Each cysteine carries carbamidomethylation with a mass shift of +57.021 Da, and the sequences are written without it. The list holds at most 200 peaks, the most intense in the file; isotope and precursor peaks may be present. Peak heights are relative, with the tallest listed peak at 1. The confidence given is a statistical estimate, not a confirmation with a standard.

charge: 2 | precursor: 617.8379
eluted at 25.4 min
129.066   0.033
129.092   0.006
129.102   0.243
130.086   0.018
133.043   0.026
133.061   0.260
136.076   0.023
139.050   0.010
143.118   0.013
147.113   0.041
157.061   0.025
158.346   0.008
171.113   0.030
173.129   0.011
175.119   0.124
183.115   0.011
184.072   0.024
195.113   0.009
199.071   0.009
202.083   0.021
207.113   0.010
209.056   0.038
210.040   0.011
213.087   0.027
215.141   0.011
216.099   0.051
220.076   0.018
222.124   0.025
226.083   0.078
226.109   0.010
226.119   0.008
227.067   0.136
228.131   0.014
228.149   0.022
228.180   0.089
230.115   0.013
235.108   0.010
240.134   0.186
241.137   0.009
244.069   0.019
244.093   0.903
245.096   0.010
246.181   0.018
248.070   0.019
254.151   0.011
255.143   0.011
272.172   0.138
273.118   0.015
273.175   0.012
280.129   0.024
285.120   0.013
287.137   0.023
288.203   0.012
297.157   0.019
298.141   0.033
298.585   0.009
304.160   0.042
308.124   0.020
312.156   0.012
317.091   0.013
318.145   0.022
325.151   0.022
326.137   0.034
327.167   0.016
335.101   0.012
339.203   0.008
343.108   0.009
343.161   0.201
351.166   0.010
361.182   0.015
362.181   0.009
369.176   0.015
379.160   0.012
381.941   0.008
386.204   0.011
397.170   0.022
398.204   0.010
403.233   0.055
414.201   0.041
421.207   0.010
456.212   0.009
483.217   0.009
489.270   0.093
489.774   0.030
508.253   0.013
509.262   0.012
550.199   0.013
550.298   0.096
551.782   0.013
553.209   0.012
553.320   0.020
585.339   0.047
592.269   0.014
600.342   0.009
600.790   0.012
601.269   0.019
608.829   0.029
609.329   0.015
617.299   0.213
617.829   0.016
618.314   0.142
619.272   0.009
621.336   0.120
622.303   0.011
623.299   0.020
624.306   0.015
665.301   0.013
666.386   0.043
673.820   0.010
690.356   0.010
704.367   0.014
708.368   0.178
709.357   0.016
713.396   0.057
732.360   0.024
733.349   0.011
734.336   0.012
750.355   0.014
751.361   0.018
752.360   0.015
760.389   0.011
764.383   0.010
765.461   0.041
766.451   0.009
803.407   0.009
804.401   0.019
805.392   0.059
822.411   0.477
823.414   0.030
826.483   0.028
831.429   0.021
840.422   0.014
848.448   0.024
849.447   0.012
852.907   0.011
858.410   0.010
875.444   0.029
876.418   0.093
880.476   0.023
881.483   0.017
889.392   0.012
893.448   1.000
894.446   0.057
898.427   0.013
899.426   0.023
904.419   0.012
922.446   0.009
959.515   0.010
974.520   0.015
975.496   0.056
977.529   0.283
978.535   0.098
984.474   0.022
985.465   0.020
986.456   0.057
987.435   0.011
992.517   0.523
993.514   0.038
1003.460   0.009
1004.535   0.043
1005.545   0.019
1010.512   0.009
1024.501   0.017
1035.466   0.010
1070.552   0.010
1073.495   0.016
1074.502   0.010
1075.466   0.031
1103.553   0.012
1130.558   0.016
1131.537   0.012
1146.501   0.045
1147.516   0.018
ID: EKPDVGSYLVK
Confidence in the match: fairly confident
Modified residues: none; Mass error: +0.6 ppm; Backbone bonds with an ion: 8 of 10; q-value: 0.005; Protein match: Lysosome-associated membrane glycoprotein 2 (LAMP2, A0A3Q2GWY0); Position in protein: 223-233; Neutral mass: 1233.661 Da
Identified fragments:
y9: 977.529
y1-H2O: 129.102
b2-H2O: 240.134
y9+i: 978.535
y9^2: 489.270
b8: 876.418
y6: 666.386
y1: 147.113
y7: 765.461
y9^2+i: 489.774
prec-H2O^2: 608.829
y8: 880.476
immonium Y: 136.076
y10^2: 553.320
y2: 246.181
y1-NH3: 130.086
y8+i: 881.483
prec-H2O^2+i: 609.329
y9-H2O: 959.515
b10-H2O: 1070.552
b8-H2O: 858.410
b2-H2O+i: 241.137
Probable co-eluting peptide: DQVANSAFVER, charge 2, m/z 618.30; its peaks: y1 175.119, b2 244.093, y2 304.160, b3 343.161, y3 403.233, b4 414.201, y4 550.298, y5 621.336, y6 708.368, y7 822.411, y8 893.448, y9 992.517

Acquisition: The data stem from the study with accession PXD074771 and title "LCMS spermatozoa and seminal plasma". The sample was obtained from Equus caballus. Conditions of this sample: material: seminal plasma. The protease used was trypsin. Fragment spectra were generated by HCD and measured on Q Exactive HF.